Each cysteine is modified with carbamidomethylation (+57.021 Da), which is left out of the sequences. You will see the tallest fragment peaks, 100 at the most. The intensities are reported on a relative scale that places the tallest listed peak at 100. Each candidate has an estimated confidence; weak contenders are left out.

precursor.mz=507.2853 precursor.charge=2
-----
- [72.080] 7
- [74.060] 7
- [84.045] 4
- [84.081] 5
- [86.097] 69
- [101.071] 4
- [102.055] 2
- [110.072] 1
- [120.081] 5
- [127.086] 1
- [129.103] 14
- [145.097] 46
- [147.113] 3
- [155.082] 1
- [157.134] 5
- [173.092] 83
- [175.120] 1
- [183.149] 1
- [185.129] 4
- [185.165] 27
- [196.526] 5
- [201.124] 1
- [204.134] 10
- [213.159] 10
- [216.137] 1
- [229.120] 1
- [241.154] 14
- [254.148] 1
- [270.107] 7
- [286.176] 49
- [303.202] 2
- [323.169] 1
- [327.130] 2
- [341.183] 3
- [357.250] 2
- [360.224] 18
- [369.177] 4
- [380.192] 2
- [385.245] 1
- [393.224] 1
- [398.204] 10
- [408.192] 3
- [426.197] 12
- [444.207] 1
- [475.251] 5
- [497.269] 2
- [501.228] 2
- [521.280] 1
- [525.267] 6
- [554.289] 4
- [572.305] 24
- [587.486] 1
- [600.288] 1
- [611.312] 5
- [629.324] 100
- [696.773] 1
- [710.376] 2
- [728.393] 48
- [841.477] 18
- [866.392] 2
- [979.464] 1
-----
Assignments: 72.080 imm(V) | 74.060 a1 | 84.081 imm(K-NH3) | 86.097 imm(L/I) | 129.103 y1-H2O | 145.097 a2 | 147.113 y1 | 155.082 b2-H2O | 157.134 int. AL-CO | 173.092 b2 | 185.129 int. AL | 185.165 int. LV-CO | 204.134 y2 | 213.159 int. LV | 254.148 int. VGP | 270.107 int. GPN(deam) | 286.176 b3 | 303.202 y3 | 327.130 int. GPN(deam)G | 357.250 a4 | 360.224 y4 | 369.177 int. VGPN(deam) | 385.245 b4 | 426.197 int. PN(deam)GVG | 475.251 y5 | 572.305 y6 | 629.324 y7 | 728.393 y8 | 841.477 y9
Assignment: TALVGPN(deam)GVGK (confidence 0.99)
Modified residues: deamidation on N7 | Formula: C44H76N12O15 | Species: Sordaria macrospora | Stretches of unproven order: T1-A2

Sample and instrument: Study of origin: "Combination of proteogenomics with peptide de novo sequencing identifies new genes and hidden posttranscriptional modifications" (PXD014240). The sample comes from Sordaria macrospora. The sample: strain: R19027 (wild type); genotype: wild type; genome: PRJNA391581; material: mycelium; time: 7 days; medium: BMM liquid medium; method: trypsin digestion, pH 8. Enzymatic digestion was performed using trypsin.